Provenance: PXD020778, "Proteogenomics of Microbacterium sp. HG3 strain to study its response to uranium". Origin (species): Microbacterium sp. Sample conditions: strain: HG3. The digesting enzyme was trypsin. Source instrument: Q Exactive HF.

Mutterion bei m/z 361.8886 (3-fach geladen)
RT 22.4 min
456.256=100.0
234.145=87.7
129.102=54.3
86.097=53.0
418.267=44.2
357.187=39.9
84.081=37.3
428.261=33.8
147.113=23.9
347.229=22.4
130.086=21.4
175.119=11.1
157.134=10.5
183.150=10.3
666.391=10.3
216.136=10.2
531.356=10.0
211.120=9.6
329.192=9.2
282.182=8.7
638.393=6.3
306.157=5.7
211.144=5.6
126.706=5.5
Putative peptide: AREVPLAISK, near certain, 99%
Modifications: none | Calculated mass: 1082.6448 Da | Precursor mass error: -0.8 ppm | Neutral mass: 1082.644 Da
Assigned peaks: K-NH3 immonium 84.081, L/I immonium 86.097, y1-H2O 129.102, y1-NH3 130.086, y1 147.113, internal-PL-CO 183.150, b2-NH3 211.120, internal-PL 211.144, y2-H2O 216.136, y2 234.145, internal-PLA 282.182, a3 329.192, y3 347.229, b3 357.187, y4 418.267, a4 428.261, b4 456.256, y5 531.356, b6 666.391